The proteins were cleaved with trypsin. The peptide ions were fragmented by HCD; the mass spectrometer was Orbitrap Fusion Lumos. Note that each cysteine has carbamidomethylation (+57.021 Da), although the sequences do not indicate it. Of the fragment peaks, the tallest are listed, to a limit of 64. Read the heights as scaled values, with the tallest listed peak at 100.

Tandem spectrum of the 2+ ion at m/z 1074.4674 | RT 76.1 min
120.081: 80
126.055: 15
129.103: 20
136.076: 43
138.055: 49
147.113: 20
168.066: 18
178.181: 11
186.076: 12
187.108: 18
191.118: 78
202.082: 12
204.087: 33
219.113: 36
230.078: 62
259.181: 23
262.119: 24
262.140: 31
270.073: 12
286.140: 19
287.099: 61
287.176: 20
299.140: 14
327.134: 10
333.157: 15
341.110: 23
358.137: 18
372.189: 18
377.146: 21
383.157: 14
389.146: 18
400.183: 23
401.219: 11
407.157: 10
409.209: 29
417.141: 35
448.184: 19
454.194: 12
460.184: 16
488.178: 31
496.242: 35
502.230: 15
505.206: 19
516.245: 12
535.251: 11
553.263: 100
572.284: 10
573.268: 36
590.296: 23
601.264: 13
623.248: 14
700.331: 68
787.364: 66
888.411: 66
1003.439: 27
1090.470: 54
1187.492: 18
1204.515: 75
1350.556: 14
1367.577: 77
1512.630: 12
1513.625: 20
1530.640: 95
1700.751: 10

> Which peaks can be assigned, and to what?
147.113 [y1 +K]; 262.140 [y2 +D]; 409.209 [y3 +F]; 496.242 [y4 +S]; 553.263 [y5 +G]; 700.331 [y6 +F]; 787.364 [y7 +S]; 888.411 [y8 +T]; 1003.439 [y9 +D]; 1090.470 [y10 +S]; 1204.515 [y11 +N]; 1367.577 [y12 +Y]; 1530.640 [y13 +Y]; 1700.751 [y15 +GI]; 219.113 [b2 +AF]; 333.157 [b3 +N]; 448.184 [b4 +D]; 505.206 [b5 +G]; 129.103 [y1-H2O]; 535.251 [y5-H2O]; 1187.492 [y11-NH3]; 1350.556 [y12-NH3]; 1512.630 [y13-H2O]; 1513.625 [y13-NH3]; 488.178 [b5-NH3]; 601.264 [b6-NH3]; 191.118 [a2]; 202.082 [int NS]; 230.078 [int ND]; 262.119 [int FN]; 286.140 [int DGI]; 287.099 [int NDG]; 299.140 [int YY-CO]; 327.134 [int YY]; 377.146 [int FND]; 400.183 [int NDGI]; 407.157 [int GSFD]; 120.081 [imm. F]; 136.076 [imm. Y]

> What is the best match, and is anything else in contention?
1) AFNDGIYYNSDTSFGSFDK	99%

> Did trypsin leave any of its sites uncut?
No site was missed.